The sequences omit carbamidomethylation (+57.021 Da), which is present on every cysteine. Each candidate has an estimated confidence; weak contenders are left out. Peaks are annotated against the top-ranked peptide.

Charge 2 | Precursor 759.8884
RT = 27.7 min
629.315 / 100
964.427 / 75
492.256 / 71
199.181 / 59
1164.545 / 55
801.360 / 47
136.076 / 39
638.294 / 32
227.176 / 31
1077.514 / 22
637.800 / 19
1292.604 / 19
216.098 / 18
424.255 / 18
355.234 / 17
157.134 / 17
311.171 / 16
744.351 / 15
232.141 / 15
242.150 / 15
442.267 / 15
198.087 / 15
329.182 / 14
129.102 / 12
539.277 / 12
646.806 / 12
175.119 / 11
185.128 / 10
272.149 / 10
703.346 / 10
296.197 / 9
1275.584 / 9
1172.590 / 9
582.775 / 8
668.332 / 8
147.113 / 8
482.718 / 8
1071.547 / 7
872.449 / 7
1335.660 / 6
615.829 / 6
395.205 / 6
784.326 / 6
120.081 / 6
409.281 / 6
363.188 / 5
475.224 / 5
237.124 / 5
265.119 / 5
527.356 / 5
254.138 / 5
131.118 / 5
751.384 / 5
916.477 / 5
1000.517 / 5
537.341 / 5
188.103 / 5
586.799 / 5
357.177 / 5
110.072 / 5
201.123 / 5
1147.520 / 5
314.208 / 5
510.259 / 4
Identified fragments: [(175.12, "y(1) +R"), (232.14, "y(2) +G"), (395.21, "y(3) +Y"), (492.26, "y(4) +P"), (629.32, "y(5) +H"), (801.36, "y(7) +GD"), (964.43, "y(8) +Y"), (482.72, "y(8)++"), (1077.51, "y(9) +L"), (1164.55, "y(10) +S"), (582.78, "y(10)++"), (1292.60, "y(11) +Q"), (646.81, "y(11)++"), (703.35, "y(12)++ +L"), (227.18, "b(2) +LL"), (355.23, "b(3) +Q"), (442.27, "b(4) +S"), (1147.52, "y(10)-NH3"), (1275.58, "y(11)-NH3"), (637.80, "y(11)-H2O++"), (638.29, "y(11)-NH3++"), (424.26, "b(4)-H2O"), (537.34, "b(5)-H2O"), (872.45, "b(8)-H2O"), (199.18, "a(2)"), (188.10, "internal QS-CO"), (198.09, "internal QS-H2O"), (201.12, "internal SL"), (216.10, "internal QS"), (242.15, "internal LQ"), (311.17, "internal LQS-H2O"), (329.18, "internal LQS"), (110.07, "Imm-H"), (136.08, "Imm-Y")]
Likeliest peptide: LLQSLYGDHPYGR [0.99]
Elemental formula: C69H103N19O20
Theoretical neutral mass: 1517.7627 Da
Cleavages seen: 11 of 12
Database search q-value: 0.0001
Order not fixed by the main ion series: G7-D8
Likely co-fragmented peptide: ALYTAQKSFFSEK, 2+, precursor 760.39. Ions: y(1) 147.11, b(2) 185.13, y(3) 363.19, y(4) 510.26, y(8) 1000.52, y(9) 1071.55, y(10) 1172.59, y(11) 1335.66

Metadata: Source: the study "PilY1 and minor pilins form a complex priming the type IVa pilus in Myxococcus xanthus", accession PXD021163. Sample: Myxococcus xanthus DK 1622. Sample conditions: strain: DK1622 derivative. The proteins underwent trypsin digestion. Which instrument? Q Exactive.